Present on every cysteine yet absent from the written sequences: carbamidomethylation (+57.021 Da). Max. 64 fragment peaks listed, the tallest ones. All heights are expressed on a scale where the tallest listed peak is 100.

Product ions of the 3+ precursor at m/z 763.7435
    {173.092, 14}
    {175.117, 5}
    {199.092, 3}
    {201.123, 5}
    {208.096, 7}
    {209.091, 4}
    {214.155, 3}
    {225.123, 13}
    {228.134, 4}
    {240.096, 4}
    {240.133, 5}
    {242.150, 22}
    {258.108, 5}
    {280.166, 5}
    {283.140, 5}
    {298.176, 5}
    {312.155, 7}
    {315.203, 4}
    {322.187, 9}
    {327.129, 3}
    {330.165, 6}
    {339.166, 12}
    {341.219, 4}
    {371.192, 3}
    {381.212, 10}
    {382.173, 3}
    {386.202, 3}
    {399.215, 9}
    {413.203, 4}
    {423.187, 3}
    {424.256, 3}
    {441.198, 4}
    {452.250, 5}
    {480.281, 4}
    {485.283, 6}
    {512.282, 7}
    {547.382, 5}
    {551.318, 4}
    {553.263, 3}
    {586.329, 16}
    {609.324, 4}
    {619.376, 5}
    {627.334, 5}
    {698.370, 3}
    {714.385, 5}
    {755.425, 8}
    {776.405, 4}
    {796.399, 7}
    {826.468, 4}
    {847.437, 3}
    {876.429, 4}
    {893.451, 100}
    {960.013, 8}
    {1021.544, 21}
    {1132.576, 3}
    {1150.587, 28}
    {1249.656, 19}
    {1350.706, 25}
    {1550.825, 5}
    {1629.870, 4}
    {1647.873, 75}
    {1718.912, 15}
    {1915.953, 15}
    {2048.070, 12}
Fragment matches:
mz,ion
175.117,y1
322.187,y2
796.399,y6
893.451,y7
1021.544,y8
1150.587,y9
1249.656,y10
1350.706,y11
1550.825,y13
1647.873,y14
1718.912,y15
960.013,y17 2+
2048.070,y18
242.150,b2
371.192,b3
876.429,y7-NH3
1132.576,y9-H2O
1629.870,y14-H2O
225.123,b2-NH3
441.198,b4-NH3
214.155,a2
201.123,int SL
240.096,int QE-H2O
258.108,int QE
280.166,int PSL-H2O
298.176,int PSL
312.155,int ESL-H2O
330.165,int ESL
424.256,int KPPT
452.250,int EKPP
627.334,int PSLTVE
Potential peptides:
* LQESLAPSLTVEKPPTFEFR	almost certain
Modified residues: none
Calculated monoisotopic mass: 2288.2052 Da
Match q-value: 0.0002

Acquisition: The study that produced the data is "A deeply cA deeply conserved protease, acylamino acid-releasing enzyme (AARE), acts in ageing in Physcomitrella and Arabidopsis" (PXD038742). Sample conditions: organism: Physcomitrella patens. The digesting enzyme was trypsin. Instrument for these spectra: Q Exactive.